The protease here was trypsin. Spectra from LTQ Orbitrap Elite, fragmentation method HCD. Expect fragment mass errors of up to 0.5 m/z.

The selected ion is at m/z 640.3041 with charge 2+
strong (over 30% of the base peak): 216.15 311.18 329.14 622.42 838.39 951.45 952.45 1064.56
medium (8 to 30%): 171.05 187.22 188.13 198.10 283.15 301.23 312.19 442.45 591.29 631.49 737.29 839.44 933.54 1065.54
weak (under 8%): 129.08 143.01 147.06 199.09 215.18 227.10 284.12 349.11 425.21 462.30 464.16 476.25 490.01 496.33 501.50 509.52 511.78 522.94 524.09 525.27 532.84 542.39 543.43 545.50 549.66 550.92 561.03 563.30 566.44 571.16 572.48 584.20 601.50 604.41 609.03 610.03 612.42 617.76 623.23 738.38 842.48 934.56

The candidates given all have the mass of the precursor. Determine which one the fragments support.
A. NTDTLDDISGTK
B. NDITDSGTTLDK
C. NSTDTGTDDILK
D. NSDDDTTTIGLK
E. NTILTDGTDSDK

NTILTDGTDSDK, candidate E.

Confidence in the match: 0.99
Explained peaks: y1-H2O (129.08), y1 (147.06), a2 (188.13), b2-H2O (198.10), b2 (216.15), a3 (301.23), b3-H2O (311.18), b3 (329.14), y3 (349.11), b4-NH3 (425.21), b4 (442.45), y4 (464.16), y9^2 (476.25), b5-H2O (525.27), y10^2 (532.84), y6 (622.42), y6+i (623.23), prec-H2O^2 (631.49), y7 (737.29), y7+i (738.38), y8 (838.39), y8+i (839.44), y9-H2O (933.54), y9-H2O+i (934.56), y9 (951.45), y9+i (952.45), y10 (1064.56), y10+i (1065.54)